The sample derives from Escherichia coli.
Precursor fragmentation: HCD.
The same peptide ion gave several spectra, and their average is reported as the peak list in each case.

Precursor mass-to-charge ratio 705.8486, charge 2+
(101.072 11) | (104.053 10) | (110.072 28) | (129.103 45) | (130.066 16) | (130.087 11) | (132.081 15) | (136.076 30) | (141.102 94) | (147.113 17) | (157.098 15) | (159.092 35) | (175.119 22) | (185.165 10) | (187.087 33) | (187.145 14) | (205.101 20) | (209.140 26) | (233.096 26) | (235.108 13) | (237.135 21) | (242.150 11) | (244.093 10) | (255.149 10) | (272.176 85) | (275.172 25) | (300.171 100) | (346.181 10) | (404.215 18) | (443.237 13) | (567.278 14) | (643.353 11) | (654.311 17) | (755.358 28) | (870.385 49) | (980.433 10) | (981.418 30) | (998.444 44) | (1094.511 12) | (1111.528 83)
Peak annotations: 101.072 [immonium Q]; 129.103 [y1-H2O]; 130.087 [y1-NH3]; 136.076 [immonium Y]; 147.113 [y1]; 159.092 [immonium W]; 242.150 [internal LQ]; 244.093 [internal QD]; 272.176 [a2]; 275.172 [y3]; 300.171 [b2]; 404.215 [y4]; 567.278 [y5]; 654.311 [y6]; 755.358 [y7]; 870.385 [y8]; 980.433 [y9-H2O]; 981.418 [y9-NH3]; 998.444 [y9]; 1094.511 [y10-NH3]; 1111.528 [y10]
Proposed peptides:
1. LWLQDTSYEGAK - 99%
Modified residues: none
Calculated monoisotopic mass: 1409.6827 Da
Matched intensity: 63%